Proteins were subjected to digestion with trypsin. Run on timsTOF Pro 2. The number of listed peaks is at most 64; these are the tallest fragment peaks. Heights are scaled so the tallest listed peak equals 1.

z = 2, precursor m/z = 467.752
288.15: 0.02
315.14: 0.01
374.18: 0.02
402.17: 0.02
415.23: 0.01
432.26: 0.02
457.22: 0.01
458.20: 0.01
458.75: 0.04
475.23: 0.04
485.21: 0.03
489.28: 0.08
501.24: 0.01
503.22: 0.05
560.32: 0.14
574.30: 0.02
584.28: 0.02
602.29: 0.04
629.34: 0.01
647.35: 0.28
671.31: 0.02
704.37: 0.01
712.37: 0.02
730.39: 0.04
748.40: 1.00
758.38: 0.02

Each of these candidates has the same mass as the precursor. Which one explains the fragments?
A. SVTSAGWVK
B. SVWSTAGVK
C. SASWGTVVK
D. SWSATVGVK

Which one? A, SVTSAGWVK. b and y ions matched to peaks: 6 for A, 1 for B, 0 for C and 0 for D.

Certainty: high
Assigned peaks:
288.15  b3
315.14  int AGW
402.17  int SAGW
415.23  y3-NH3
432.26  y3
458.75  parent-H2O(2+)
489.28  y4
560.32  y5
629.34  y6-H2O
647.35  y6
671.31  b7-H2O
730.39  y7-H2O
748.40  y7